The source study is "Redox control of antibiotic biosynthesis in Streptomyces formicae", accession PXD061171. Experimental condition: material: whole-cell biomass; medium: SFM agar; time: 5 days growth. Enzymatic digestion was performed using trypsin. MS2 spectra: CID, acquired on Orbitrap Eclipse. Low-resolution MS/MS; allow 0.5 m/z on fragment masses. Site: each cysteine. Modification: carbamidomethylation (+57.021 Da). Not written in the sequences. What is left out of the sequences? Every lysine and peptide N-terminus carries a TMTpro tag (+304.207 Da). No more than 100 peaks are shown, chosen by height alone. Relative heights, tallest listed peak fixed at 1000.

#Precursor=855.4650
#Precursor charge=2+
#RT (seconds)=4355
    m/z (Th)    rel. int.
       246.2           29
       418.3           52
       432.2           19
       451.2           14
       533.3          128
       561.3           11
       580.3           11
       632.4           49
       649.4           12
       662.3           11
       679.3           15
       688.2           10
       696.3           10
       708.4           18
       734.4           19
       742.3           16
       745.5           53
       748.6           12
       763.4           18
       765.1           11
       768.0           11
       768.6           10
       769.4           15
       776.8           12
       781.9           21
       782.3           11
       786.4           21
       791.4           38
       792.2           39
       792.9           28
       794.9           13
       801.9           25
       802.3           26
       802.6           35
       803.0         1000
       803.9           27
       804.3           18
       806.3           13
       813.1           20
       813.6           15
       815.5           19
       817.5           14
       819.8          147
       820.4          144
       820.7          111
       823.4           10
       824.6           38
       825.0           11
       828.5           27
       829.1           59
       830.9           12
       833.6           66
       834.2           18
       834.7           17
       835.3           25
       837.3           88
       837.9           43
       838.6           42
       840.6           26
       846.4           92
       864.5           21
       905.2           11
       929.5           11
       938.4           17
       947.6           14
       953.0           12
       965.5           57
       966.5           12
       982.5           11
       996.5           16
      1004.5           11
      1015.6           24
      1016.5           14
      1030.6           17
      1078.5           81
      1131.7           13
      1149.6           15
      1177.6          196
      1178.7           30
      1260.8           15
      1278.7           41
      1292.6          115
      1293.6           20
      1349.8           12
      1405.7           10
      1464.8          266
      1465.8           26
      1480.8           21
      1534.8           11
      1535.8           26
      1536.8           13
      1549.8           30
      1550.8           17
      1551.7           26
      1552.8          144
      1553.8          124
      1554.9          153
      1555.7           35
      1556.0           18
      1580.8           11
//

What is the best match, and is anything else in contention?
LDVLTTTTEADAR - 0.99

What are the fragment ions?
* 246.2 = y2
* 418.3 = b1
* 533.3 = b2
* 632.4 = b3
* 745.5 = b4
* 828.5 = b5-H2O
* 864.5 = y8
* 965.5 = y9
* 966.5 = y9+i
* 1078.5 = y10
* 1177.6 = y11
* 1178.7 = y11+i
* 1278.7 = b9
* 1292.6 = y12
* 1293.6 = y12+i
* 1464.8 = b11
* 1465.8 = b11+i
* 1535.8 = b12
* 1536.8 = b12+i

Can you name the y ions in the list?
y2, y8, y9, y10, y11 and y12.

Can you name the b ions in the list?
b1, b2, b3, b4, b9, b11 and b12.

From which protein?
D-inositol 3-phosphate glycosyltransferase (KY5_1645c, A0A291Q597), residues 159 to 171.